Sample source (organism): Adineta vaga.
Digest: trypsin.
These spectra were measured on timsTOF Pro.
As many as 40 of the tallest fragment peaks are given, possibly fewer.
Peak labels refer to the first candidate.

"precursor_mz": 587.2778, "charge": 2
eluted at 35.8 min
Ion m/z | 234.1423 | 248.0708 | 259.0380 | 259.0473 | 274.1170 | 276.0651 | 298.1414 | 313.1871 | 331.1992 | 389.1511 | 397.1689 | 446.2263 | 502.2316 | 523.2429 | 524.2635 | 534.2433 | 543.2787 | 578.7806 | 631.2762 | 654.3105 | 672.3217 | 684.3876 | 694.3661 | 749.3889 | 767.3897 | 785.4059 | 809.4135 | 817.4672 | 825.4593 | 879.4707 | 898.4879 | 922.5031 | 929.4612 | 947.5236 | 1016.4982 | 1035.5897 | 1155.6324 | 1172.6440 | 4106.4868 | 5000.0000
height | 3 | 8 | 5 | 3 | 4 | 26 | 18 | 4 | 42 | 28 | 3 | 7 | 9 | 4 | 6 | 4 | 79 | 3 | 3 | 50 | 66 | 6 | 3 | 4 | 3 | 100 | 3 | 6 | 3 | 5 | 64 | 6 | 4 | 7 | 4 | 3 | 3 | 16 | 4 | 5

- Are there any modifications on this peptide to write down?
  Yes, this peptide has carbamidomethylation on C2.

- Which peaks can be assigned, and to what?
  234.14,y2
331.20,y3
446.23,y4
543.28,y5
672.32,y6
785.41,y7
898.49,y8
276.07,b2
389.15,b3
502.23,b4
631.28,b5
313.19,y3-H2O
654.31,y6-H2O
767.39,y7-H2O
248.07,a2

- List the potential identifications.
  DC(cam)LLEPDPSK [99%]

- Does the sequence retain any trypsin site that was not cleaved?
  None were missed.

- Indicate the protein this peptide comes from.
  Myosin heavy chain (EDS130_LOCUS17796, A0A814KYG7, Adineta ricciae), residues 307 to 316 (shared; other genes: 2).

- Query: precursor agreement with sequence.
  The theoretical m/z is 587.2764, which gives an error of +2.3 ppm.

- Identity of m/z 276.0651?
  mz=276.0651; ion=b2; description=the first 2 residues (DC), charge 1+